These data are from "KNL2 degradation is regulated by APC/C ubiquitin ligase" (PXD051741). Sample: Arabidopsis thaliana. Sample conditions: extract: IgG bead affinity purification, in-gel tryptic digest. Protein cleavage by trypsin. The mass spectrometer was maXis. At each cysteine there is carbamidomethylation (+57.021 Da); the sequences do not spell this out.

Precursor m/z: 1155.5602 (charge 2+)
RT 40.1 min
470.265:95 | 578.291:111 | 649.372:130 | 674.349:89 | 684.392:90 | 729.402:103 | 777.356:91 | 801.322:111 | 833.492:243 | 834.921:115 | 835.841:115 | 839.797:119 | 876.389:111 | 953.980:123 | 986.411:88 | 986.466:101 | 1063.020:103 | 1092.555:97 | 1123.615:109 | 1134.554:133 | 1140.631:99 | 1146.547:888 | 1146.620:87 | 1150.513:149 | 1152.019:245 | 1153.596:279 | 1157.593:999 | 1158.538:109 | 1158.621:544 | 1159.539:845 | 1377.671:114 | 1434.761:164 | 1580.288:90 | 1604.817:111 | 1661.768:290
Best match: EGHLIVLANEQEEAAEAEETK (low, 60%)
What each peak is:
  649.372 b6
  777.356 y7
  833.492 b8
  1146.547 prec-H2O++
  1604.817 b15
  1661.768 y15